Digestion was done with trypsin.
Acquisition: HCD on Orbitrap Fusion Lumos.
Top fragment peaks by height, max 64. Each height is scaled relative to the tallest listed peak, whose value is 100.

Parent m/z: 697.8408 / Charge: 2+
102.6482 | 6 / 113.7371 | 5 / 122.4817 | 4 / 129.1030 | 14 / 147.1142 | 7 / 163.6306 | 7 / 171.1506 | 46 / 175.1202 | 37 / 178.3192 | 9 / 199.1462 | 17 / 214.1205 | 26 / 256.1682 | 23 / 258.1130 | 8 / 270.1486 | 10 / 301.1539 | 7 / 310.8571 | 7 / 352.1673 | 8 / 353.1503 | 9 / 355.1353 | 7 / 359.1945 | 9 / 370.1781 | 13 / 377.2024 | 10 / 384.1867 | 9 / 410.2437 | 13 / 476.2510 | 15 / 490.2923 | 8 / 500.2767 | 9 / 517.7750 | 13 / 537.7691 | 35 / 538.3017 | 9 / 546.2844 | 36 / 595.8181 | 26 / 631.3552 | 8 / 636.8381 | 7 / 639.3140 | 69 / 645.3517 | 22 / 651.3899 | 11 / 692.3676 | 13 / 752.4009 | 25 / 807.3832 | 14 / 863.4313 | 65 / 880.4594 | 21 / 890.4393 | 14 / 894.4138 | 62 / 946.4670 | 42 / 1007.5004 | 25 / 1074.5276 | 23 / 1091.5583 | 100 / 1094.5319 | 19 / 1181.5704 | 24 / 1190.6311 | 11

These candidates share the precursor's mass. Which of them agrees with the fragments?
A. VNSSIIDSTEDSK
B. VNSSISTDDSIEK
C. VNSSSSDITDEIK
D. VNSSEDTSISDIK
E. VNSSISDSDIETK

(E)
Matched b and y fragment ions: 7 for A, 8 for B, 6 for C, 6 for D and 10 for E.

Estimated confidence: 99%
What each peak is: 129.1030 = y_1-H2O+ | 147.1142 = y_1+ | 214.1205 = b_2+ | 301.1539 = b_3+ | 359.1945 = y_3-H2O+ | 370.1781 = b_4-H2O+ | 377.2024 = y_3+ | 490.2923 = y_4+ | 807.3832 = y_7+ | 894.4138 = y_8+ | 1007.5004 = y_9+ | 1094.5319 = y_10+ | 1181.5704 = y_11+